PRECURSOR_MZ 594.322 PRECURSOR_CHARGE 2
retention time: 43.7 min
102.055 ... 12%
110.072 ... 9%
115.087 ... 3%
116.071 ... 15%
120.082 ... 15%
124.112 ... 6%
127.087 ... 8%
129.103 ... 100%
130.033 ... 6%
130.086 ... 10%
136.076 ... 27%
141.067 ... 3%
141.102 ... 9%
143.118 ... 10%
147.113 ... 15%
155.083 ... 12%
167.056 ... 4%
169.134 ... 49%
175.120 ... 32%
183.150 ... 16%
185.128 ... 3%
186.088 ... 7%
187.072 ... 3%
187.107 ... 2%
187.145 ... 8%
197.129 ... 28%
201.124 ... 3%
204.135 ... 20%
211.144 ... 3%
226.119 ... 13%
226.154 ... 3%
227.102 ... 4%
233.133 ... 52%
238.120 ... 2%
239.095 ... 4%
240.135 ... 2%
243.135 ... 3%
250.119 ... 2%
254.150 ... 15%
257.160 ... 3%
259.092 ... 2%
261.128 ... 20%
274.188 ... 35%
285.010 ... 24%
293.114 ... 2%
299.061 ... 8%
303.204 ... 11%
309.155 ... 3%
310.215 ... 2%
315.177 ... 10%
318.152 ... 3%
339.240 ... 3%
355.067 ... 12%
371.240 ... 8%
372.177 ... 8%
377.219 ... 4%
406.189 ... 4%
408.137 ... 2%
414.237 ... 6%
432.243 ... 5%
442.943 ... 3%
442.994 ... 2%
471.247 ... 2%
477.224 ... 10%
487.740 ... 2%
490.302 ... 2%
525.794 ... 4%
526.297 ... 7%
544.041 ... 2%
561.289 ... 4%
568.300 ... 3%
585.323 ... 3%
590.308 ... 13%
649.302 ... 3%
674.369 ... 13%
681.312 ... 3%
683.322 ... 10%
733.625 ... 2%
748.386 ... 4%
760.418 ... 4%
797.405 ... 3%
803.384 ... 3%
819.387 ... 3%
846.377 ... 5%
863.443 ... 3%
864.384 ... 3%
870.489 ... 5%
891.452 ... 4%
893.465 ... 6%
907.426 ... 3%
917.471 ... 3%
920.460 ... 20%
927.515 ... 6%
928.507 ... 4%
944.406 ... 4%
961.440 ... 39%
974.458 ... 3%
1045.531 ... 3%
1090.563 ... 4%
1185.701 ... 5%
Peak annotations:
m/z 147.11: y1+
m/z 204.14: y2+
m/z 303.20: y3+
m/z 432.24: y4+
m/z 561.29: y5+
m/z 674.37: y6+
m/z 870.49: y8+
m/z 927.52: y9+
m/z 261.13: b2+
m/z 318.15: b3+
m/z 129.10: y1-H2O+
m/z 130.09: y1-NH3+
m/z 187.11: y2-NH3+
m/z 414.24: y4-H2O+
m/z 197.13: b2-CH4SO+
m/z 254.15: b3-CH4SO+
m/z 233.13: a2+
m/z 585.32: precursor-H2O++
m/z 102.06: imm(E)
Candidate peptides: {"M(ox)LGPVIEEVGK": "almost certain"}
PTMs: oxidation on M1
Chemical formula: C52H90N12O17S
Monoisotopic mass: 1186.6268 Da
Bonds covered: 8 of 10
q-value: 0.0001
Observed mass: 1186.629 Da
Apparently also in the isolation window: NANYEATANAGLIAAC(cam)R, 3+, precursor 593.96. Ions: y1+ 175.12, b2+ 186.09, y3+ 406.19, y4+ 477.22, y5+ 590.31, y7+ 760.42

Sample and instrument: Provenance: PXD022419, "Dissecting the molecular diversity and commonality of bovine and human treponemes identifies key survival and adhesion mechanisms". Digestion was done with trypsin. MS used: Q Exactive.